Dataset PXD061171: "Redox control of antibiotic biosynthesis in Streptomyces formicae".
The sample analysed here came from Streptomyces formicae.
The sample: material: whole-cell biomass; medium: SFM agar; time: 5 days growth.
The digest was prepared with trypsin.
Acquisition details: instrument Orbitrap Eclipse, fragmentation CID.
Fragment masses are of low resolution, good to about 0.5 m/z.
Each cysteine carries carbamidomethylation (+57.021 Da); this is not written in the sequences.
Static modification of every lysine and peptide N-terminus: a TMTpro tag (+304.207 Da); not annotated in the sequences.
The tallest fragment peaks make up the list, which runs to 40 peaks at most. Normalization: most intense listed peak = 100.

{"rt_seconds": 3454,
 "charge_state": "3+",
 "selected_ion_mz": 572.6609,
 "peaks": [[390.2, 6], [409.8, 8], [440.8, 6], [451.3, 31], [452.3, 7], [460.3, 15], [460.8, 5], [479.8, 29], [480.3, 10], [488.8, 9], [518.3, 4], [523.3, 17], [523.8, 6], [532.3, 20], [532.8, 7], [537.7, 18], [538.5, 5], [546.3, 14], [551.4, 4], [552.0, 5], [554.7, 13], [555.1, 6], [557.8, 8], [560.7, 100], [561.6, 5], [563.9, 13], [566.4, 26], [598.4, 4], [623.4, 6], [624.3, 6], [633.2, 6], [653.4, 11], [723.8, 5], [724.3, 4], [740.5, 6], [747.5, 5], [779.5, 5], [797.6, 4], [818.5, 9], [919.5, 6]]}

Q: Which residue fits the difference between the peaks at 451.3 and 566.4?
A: The distance between the peaks is 115.1, which fits the residue mass of aspartate (D), 115.0.

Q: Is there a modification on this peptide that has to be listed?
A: No, none to report.

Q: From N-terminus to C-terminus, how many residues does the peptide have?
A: Peptide length = 11 residues.

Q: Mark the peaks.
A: 451.3 y1 +K, 566.4 y2 +D, 653.4 y3 +S, 740.5 y4 +S, 797.6 y5 +G, 747.5 b4, 818.5 b5 +A, 409.8 b5 2+, 919.5 b6 +T, 460.3 b6 2+, 488.8 b7 2+ +G, 532.3 b8 2+ +S, 779.5 y5-H2O, 479.8 b7-H2O 2+, 523.3 b8-H2O 2+, 452.3 y1 isotope

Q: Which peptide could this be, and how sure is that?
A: VTIEATGSSDK - 99%

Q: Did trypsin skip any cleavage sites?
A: No site was missed.